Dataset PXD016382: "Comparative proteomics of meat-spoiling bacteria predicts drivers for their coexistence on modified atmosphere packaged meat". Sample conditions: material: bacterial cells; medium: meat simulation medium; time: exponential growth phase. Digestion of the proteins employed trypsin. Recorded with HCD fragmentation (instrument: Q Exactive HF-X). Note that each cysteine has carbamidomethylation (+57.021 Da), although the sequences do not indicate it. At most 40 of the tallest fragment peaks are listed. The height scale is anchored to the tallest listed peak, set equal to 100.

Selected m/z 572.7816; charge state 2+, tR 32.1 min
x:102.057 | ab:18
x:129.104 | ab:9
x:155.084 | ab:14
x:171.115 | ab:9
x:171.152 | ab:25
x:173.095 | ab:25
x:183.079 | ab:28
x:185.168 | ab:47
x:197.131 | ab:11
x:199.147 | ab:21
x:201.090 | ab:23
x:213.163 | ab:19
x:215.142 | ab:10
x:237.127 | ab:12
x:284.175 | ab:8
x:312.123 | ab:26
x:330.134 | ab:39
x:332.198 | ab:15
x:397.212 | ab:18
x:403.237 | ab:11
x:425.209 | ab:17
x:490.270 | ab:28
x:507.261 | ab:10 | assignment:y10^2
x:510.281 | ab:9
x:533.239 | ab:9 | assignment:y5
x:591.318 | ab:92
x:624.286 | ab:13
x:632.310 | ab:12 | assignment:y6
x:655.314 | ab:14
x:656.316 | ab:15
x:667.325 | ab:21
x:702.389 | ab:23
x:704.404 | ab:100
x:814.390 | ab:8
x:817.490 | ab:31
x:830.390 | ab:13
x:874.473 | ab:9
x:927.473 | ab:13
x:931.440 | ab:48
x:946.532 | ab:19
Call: MPANVVGDGER
Confidence in the match: probable
Also possible: n/a
Modified residues: none
Chemical formula: C46H77N15O17S
Share of listed intensity explained: 3%
Protein: Glutathione biosynthesis bifunctional protein GshAB (gshAB, A0AAW8R9R6)
Protein positions: 594-604
Taxon: Carnobacterium divergens
Precursor neutral mass: 1143.549 Da
Stretches of unproven order: P2-V5, G7-R11